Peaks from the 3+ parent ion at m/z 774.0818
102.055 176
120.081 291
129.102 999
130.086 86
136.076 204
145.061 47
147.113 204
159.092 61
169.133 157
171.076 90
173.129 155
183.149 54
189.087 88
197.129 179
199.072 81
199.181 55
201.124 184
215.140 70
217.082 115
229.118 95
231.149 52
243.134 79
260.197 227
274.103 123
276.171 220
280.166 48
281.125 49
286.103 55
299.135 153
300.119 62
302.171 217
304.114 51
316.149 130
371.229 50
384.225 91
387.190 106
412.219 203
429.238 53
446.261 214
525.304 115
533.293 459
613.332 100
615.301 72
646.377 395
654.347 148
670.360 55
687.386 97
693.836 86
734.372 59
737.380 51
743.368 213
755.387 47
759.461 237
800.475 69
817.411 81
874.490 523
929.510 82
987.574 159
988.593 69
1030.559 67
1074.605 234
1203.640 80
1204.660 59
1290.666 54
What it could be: {"FKPSNLLETSESLDLLSGEIK": "99%"}
Mods: none
Calculated monoisotopic mass: 2319.2210 Da
Matched intensity: 77%
Cleavages seen: 14 of 20
Protein match: LD30122p (Vap33, Q9W4N8)
Measured neutral mass: 2319.224 Da
Order not fixed by the main ion series: F1-K2, P3-L6, L7-E8, G18-E19
Assignments: 102.055 -> Imm-E | 120.081 -> Imm-F | 129.102 -> y(1)-H2O | 130.086 -> y(1)-NH3 | 145.061 -> int SG | 147.113 -> y(1) | 171.076 -> int TS-H2O | 173.129 -> int SL-CO | 189.087 -> int TS | 199.072 -> int SE-H2O | 201.124 -> int SL | 215.140 -> int LE-CO | 217.082 -> int SE | 229.118 -> int LD | 243.134 -> int LE | 260.197 -> y(2) | 274.103 -> int SGE | 276.171 -> b(2) | 281.125 -> int PSN-H2O | 286.103 -> int SES-H2O | 299.135 -> int PSN | 304.114 -> int SES | 316.149 -> int SLD | 371.229 -> y(3)-H2O | 387.190 -> int LSGE | 412.219 -> int PSNL | 429.238 -> y(4)-NH3 | 446.261 -> y(4) | 525.304 -> int PSNLL | 533.293 -> y(5) | 615.301 -> b(11)-NH3²⁺ | 646.377 -> y(6) | 654.347 -> int PSNLLE | 670.360 -> b(6)-NH3 | 687.386 -> b(6) | 759.461 -> y(7) | 874.490 -> y(8) | 929.510 -> b(8) | 987.574 -> y(9) | 1030.559 -> b(9) | 1074.605 -> y(10) | 1203.640 -> y(11)

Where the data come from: The sample was sourced from Drosophila melanogaster. Proteolysis was carried out with trypsin. Which instrument and fragmentation? Q Exactive and HCD.